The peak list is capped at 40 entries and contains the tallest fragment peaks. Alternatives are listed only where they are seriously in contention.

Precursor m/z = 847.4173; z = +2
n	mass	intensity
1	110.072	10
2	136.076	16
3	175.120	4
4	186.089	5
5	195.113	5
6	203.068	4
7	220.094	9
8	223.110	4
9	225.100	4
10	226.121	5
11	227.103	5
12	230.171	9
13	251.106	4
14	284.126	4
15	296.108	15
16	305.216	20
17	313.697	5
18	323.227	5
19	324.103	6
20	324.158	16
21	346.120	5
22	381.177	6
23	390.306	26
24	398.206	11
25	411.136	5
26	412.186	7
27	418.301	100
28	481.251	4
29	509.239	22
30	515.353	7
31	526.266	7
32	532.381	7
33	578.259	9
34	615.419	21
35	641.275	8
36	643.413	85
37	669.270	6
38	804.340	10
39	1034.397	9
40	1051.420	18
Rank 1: [TMTpro]-LPQPPEGQC[Carbamidomethyl]YSN (0.90)
Mods: a TMTpro tag on the N-terminus and carbamidomethylation on C9
Formula: C67[13C]7H113N17[15N]2O24S
Theoretical neutral mass: 1692.8102 Da
Precursor error: +5.8 ppm
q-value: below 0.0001
Observed mass: 1692.820 Da
Residues whose order the peaks leave open: P4-Y10, S11-N12
Explained peaks: 418.301: b1; 643.413: b3; 390.306: a1; 509.239: internal PPEGQ; 615.419: a3; 305.216: cleaved tag; 1051.420: y9; 136.076: imm. Y; 324.158: internal PPE; 296.108: internal C[Carbamidomethyl]Y-CO; 1034.397: y9-NH3; 220.094: y2; 515.353: b2; 412.186: internal PEGQ; 381.177: internal PPEG; 669.270: internal PPEGQC[Carbamidomethyl]; 324.103: internal C[Carbamidomethyl]Y; 195.113: internal PP; 227.103: internal PE; 411.136: internal C[Carbamidomethyl]YS; 346.120: internal GQC[Carbamidomethyl]; 186.089: internal GQ; 226.121: internal PQ; 203.068: y2-NH3; 251.106: internal YS; 284.126: internal PEG; 223.110: internal YS-CO

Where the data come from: Sample origin: Mus musculus. The sample: material: medial prefrontal cortex. Protease: trypsin. Instrument = Orbitrap Fusion Lumos.